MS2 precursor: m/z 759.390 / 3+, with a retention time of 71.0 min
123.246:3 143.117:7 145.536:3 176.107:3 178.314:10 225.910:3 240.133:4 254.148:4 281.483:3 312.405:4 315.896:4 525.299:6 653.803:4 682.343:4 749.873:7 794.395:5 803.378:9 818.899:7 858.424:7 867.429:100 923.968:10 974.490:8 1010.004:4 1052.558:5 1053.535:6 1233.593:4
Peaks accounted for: [(858.424, "y7"), (818.899, "y15++"), (867.429, "y16++"), (923.968, "y17++"), (974.490, "y18++"), (1010.004, "y19++"), (1053.535, "y20++"), (240.133, "b3-H2O"), (525.299, "b6-H2O"), (143.117, "a2")]
Best match: GLSATLPPELMGGPPVPDREDK
Chance of being right: 90%
Elemental formula: C99H162N26O33S
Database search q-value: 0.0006
Measured neutral mass: 2275.148 Da
Stretches of unproven order: G1-L2, P8-P15, V16-K22

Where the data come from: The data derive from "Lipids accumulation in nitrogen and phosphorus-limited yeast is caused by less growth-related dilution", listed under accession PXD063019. Organisms in this study: Yarrowia lipolytica and Rhodotorula toruloides. Peptides were produced with trypsin as the protease. The fragments were produced by HCD.